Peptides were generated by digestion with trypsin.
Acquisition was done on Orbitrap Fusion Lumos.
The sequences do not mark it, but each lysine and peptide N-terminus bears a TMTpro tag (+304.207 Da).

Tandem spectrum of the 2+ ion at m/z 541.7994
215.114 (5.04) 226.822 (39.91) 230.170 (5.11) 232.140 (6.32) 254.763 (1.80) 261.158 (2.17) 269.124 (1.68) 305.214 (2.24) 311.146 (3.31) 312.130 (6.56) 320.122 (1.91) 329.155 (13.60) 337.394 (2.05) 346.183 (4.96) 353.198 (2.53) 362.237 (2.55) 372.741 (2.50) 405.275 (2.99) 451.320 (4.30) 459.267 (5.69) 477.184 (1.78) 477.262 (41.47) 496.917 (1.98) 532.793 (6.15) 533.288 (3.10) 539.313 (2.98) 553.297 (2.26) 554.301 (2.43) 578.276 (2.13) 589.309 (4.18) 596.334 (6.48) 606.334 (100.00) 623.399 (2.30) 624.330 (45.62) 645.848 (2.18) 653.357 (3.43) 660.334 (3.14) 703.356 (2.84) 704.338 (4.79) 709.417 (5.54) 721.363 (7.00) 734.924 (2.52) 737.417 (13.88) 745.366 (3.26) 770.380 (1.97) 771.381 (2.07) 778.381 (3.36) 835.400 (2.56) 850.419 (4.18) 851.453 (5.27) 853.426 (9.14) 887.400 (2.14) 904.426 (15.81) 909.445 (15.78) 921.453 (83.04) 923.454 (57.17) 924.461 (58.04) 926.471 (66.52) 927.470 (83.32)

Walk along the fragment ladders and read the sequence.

The precursor appears at m/z 541.7994 with charge 2+; its neutral mass is 1081.584 Da.

Series: y; read from: C-terminus; start: water plus a proton (19.018):
y2 232.140: +213.122 = a gap that fits G + R, or N + V (order open)
y3 346.183: +114.043 = N
y4 459.267: +113.084 = L/I
y5 606.334: +147.067 = F
y6 721.363: +115.029 = D
Final y -> MH+: 361.23 = G with the terminal +304.21

b-ion ladder, read starting at the N-terminus, from a single proton (1.007):
b1 362.237: +361.230 = G with the terminal +304.21
b2 477.262: +115.025 = D
b3 624.330: +147.068 = F
b4 737.417: +113.087 = L/I
b5 851.453: +114.036 = N
Taking water and the last b ion from MH+ leaves 213.13 = a gap that fits G + R, or N + V (order open)

Sequence with mass gaps: GDFLN<213.122>. Leu and Ile weigh the same, so both are written L.

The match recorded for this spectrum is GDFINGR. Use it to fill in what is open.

213.122: GR, 213.123 by calculation
Whole peptide: calculated 1081.584 Da, measured 1081.584.

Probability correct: 98%
Marked peaks: 215.114 y2-NH3, 232.140 y2, 305.214 intact tag, 329.155 y3-NH3, 346.183 y3, 362.237 b1, 459.267 y4, 477.262 b2, 532.793 precursor-H2O^2, 533.288 precursor-NH3^2, 589.309 y5-NH3, 596.334 a3, 606.334 y5, 624.330 b3, 703.356 y6-H2O, 704.338 y6-NH3, 709.417 a4, 721.363 y6, 737.417 b4, 851.453 b5